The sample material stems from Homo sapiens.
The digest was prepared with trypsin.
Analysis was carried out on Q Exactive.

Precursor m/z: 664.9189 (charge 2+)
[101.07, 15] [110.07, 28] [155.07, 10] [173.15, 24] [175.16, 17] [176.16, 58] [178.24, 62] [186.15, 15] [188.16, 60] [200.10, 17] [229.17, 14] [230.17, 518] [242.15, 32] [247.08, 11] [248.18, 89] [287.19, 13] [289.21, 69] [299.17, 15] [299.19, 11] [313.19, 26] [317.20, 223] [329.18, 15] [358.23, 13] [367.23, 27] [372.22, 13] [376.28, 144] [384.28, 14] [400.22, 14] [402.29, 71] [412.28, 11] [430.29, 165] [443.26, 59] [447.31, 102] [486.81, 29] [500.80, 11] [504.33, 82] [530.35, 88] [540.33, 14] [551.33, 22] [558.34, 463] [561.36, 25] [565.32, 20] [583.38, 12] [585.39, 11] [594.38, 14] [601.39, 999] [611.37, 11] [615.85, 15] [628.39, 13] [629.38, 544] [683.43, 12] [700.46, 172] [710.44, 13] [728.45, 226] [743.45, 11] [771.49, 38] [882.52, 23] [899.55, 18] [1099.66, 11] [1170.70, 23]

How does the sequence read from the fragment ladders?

The precursor sits at m/z 664.9189 with charge 2+, so the neutral mass is 1327.823 Da.

From the C-terminus, the y series, with water plus one proton (19.018) as its origin:
y1 376.28: +357.26 = K(+229.16)
y2 447.31: +71.03 = A
y3 504.33: +57.02 = G
y4 601.39: +97.06 = P
y5 700.46: +99.07 = V
y6 771.49: +71.03 = A
y7 899.55: +128.06 = Q
Difference between MH+ and the last y ion: 429.28 = a gap that may be L/I + S, or T + V, after taking off the terminal +229.16 (this step gives no order)

Take a proton (1.007) as the start and read the b series from the N-terminus:
b1 317.20: +316.19 = S with the terminal +229.16
b2 430.29: +113.09 = L/I
b3 558.34: +128.05 = Q
b4 629.38: +71.04 = A
b5 728.45: +99.07 = V
b7 882.52: +154.07 = a gap that may be G + P (this step gives no order)
From the last b ion to the whole peptide (MH+ - H2O): 428.30 = a gap that may be A + K(+229.16) (this step gives no order)

The matched peptide is [TMT6plex]-SLQAVPGAK[TMT6plex], calculated mass 1327.823 Da. These steps cannot tell L from I.

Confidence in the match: 0.99
Peak assignments:
200.10	int. QA
230.17	intact tag
242.15	int. LQ
289.21	a1
299.17	int. QAV
313.19	int. LQA
317.20	b1
376.28	y1
402.29	a2
412.28	b2-H2O
430.29	b2
447.31	y2
504.33	y3
530.35	a3
540.33	b3-H2O
558.34	b3
583.38	y4-H2O
601.39	y4
611.37	b4-H2O
629.38	b4
683.43	y5-NH3
700.46	y5
710.44	b5-H2O
728.45	b5
771.49	y6
882.52	b7
899.55	y7